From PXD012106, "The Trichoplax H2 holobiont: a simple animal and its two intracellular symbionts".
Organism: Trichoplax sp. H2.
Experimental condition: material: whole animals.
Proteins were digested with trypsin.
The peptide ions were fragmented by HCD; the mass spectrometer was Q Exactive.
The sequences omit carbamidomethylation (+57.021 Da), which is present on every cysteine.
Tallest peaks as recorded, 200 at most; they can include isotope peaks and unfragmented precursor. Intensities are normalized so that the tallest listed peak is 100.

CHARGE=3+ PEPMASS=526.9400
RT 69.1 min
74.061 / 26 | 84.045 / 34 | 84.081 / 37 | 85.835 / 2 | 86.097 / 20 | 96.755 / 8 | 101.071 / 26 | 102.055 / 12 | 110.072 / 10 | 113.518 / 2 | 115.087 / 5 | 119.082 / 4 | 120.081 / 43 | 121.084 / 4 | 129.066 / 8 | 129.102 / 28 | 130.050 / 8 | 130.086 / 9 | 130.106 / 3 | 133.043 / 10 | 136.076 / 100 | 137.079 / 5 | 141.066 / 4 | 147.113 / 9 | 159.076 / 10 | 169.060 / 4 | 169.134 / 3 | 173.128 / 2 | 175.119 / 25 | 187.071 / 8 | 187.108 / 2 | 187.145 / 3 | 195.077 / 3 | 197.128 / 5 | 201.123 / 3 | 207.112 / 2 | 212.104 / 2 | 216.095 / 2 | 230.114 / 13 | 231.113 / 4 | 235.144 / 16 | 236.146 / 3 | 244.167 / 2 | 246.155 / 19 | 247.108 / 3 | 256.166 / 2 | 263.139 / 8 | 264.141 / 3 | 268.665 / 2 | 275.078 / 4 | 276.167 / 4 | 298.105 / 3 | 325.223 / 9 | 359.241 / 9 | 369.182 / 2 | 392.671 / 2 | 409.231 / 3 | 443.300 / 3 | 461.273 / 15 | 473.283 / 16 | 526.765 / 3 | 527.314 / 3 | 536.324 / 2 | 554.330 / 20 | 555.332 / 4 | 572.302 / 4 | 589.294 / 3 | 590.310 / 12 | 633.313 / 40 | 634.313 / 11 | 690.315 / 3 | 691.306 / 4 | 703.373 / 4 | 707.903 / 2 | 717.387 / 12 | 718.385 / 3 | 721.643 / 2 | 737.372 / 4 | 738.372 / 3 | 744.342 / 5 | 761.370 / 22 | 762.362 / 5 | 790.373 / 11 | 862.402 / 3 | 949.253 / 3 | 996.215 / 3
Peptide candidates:
  KPVTQYTQCNLAR, 99%
PTMs: only the fixed ones | Mass error: -0.2 ppm | Backbone bonds with an ion: 9 of 12 | Neutral mass: 1577.798 Da | Stretches of unproven order: K1-V3, T4-Q5
Fragment ions: 175.119 y1; 246.155 y2; 359.241 y3; 473.283 y4; 633.313 y5; 761.370 y6; 325.223 b3; 554.330 b5; 717.387 b6; 744.342 y6-NH3; 536.324 b5-H2O; 268.665 b5-H2O 2+; 589.294 PVTQY internal; 74.061 imm T; 84.045 imm Q-NH3; 84.081 imm K-NH3; 86.097 imm L/I; 101.071 imm Q; 133.043 imm C(cam); 136.076 imm Y; 137.079 imm Y M+1; 555.332 b5 M+1; 634.313 y5 M+1; 718.385 b6 M+1